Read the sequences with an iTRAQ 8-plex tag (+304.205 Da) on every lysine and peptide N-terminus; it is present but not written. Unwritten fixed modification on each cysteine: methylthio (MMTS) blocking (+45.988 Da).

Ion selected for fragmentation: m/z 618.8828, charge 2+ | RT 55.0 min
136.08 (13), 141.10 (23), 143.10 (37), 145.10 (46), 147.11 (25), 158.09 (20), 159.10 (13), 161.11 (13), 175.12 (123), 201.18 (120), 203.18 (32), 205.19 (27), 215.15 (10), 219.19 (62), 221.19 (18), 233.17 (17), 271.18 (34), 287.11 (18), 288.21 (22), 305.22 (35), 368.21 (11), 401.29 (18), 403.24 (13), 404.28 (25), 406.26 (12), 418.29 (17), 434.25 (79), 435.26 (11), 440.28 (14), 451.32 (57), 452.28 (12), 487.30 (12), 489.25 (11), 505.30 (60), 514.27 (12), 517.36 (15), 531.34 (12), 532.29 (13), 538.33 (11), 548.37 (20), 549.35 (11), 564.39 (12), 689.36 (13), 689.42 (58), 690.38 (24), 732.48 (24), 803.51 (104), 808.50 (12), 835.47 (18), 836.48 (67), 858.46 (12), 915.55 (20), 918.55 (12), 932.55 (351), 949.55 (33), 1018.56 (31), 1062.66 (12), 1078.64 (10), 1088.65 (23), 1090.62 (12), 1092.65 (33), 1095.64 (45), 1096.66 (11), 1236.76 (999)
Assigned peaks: y1-NH3 at 158.09, y1 at 175.12, y2-NH3 at 271.18, y2 at 288.21, tag ion at 305.22, y3 at 401.29, ALAF internal at 403.24, a1 at 406.26, b1 at 434.25, b2 at 505.30, b4 at 689.42, y6 at 732.48, y7 at 803.51, b5 at 836.48, b6 at 949.55, b7 at 1062.66, p at 1236.76
Best candidate: EALAFIIR 99%
Modified residues: only the fixed ones; Calculated monoisotopic mass: 1235.7545 Da; Explained intensity: 55%; Backbone bonds with an ion: 6 of 7; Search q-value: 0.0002; Observed mass: 1235.751 Da; Order taken from the database: L3-A4

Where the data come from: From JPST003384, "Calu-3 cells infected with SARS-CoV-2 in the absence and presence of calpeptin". The origin of the sample is Homo sapiens. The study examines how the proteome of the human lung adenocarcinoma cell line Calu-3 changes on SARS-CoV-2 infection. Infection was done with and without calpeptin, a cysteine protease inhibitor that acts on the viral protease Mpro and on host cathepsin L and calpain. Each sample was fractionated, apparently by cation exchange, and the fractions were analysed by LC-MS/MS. Protease: trypsin. Instrument | TripleTOF 5600.